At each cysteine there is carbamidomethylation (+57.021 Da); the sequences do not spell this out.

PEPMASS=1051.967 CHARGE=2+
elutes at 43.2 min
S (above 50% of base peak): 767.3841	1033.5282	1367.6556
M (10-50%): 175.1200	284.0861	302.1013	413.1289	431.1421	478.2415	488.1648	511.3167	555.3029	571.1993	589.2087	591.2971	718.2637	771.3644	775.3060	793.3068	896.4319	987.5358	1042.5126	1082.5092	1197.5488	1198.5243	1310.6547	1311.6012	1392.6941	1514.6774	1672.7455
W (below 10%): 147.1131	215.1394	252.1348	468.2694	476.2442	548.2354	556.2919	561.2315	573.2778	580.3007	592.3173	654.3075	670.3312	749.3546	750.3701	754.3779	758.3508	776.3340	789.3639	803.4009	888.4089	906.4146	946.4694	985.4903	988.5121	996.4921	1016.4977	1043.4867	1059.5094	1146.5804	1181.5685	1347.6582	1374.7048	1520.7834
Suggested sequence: (fo)-GDTEGTFGLDWEPDSGHVR (prob. 90%)
PTMs: formylation on the N-terminus
Share of listed intensity explained: 57%
Backbone bonds with an ion: 14 of 18
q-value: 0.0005
Taxon: Homo sapiens
Annotated peaks: 175.1200: y1+, 468.2694: y4+, 555.3029: y5+, 670.3312: y6+, 767.3841: y7+, 896.4319: y8+, 1082.5092: y9+, 1197.5488: y10+, 1367.6556: y12+, 302.1013: b3+, 431.1421: b4+, 488.1648: b5+, 589.2087: b6+, 793.3068: b8+, 750.3701: y7-NH3+, 749.3546: y13-NH3++, 284.0861: b3-H2O+, 413.1289: b4-H2O+, 571.1993: b6-H2O+, 718.2637: b7-H2O+, 775.3060: b8-H2O+

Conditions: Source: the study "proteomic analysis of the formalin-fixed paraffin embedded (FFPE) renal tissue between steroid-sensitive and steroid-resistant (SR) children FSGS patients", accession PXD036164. The sample under study is from Homo sapiens. Sample details: material: kidney biopsy, formalin-fixed paraffin-embedded; clinical group: focal segmental glomerulosclerosis (children). Digest: trypsin. Instrument = Q Exactive HF; fragmentation = HCD.